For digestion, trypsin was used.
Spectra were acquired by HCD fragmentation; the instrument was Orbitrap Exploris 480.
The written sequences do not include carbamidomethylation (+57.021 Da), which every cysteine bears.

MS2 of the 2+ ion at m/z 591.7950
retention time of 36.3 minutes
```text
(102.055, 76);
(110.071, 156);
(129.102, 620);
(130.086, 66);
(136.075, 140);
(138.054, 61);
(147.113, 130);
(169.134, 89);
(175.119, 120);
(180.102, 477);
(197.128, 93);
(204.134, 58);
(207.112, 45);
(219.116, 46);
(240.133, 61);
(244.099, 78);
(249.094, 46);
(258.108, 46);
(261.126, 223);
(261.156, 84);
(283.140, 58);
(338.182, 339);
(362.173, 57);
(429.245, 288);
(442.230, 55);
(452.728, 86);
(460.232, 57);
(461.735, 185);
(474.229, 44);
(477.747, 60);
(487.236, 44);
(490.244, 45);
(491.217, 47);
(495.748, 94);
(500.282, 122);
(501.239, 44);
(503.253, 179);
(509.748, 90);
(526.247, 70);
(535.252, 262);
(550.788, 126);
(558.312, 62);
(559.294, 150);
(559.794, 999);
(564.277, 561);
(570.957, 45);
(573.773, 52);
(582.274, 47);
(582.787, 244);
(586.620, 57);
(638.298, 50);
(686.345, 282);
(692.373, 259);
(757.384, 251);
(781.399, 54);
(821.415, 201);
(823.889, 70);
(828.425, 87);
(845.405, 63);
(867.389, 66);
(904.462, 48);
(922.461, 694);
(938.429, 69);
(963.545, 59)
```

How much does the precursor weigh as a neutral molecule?
Evaluating 2 × (m/z − 1.00728) gives 1181.575 Da.

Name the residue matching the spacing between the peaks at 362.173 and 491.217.
They sit 129.044 apart, and that matches glutamate (E) (residue mass 129.043).

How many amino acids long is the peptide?
Its length is 9 residues.

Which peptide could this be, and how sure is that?
1. LM[Oxidation]TEKPEYR (99%)

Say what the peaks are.
102.055: imm(E) | 136.075: imm(Y) | 175.119: y1 | 197.128: b2-CH4SO | 261.126: b2 | 338.182: y2 | 362.173: b3 | 452.728: y7-H2O 2+ | 461.735: y7 2+ | 491.217: b4 | 503.253: y8-CH4SO 2+ | 526.247: y8-H2O 2+ | 535.252: y8 2+ | 559.794: precursor-CH4SO 2+ | 564.277: y4 | 582.787: precursor-H2O 2+ | 692.373: y5 | 821.415: y6 | 845.405: b7 | 922.461: y7
Further peaks fit a co-eluting peptide: KAEKVDM[Oxidation]EAAGEAPANK/3 at m/z 592.29, with 147.113: y1 | 261.156: y2 | 429.245: y4 | 500.282: y5 | 686.345: y7 | 757.384: y8 | 828.425: y9